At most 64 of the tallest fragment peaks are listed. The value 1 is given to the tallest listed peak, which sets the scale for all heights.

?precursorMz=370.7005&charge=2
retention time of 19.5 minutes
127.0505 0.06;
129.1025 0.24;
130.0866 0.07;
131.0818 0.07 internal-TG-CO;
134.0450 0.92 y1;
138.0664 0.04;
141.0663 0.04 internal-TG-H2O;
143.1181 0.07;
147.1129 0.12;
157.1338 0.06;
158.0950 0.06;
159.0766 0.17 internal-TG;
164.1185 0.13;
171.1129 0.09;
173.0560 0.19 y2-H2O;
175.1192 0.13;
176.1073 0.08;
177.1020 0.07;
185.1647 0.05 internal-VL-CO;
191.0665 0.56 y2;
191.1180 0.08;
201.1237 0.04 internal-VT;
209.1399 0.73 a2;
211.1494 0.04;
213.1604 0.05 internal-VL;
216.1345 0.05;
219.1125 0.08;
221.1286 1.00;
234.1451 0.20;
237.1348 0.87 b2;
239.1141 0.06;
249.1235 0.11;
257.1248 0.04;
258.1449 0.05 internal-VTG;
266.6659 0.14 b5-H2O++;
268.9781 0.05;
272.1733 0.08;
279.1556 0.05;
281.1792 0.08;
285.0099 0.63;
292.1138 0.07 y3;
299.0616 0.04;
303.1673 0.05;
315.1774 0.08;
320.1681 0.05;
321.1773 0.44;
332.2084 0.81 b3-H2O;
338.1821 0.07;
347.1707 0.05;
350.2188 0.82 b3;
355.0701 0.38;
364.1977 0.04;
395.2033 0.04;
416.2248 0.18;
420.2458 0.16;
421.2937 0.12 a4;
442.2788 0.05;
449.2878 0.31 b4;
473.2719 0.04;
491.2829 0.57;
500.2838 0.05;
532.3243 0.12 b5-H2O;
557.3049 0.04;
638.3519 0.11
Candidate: HVLVTGD
Match confidence: highly likely, 95%
Modifications: none; Molecular formula: C32H53N9O11; Precursor error: -0.0 ppm; Bond coverage: 5 of 6; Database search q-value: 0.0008; From protein: Filensin (BFSP1, Q12934); Residues: 470-476; Organism: Homo sapiens; Precursor neutral mass: 739.386 Da; Cleavage: one end was not made by the enzyme; Order not fixed by the main ion series: H1-V2

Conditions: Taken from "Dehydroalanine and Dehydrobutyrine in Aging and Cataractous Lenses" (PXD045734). The sample comes from Homo sapiens. Sample details: material: lens fiber cells; extract: urea-insoluble fraction. Proteins were proteolysed with trypsin. Recorded with HCD fragmentation (instrument: Q Exactive).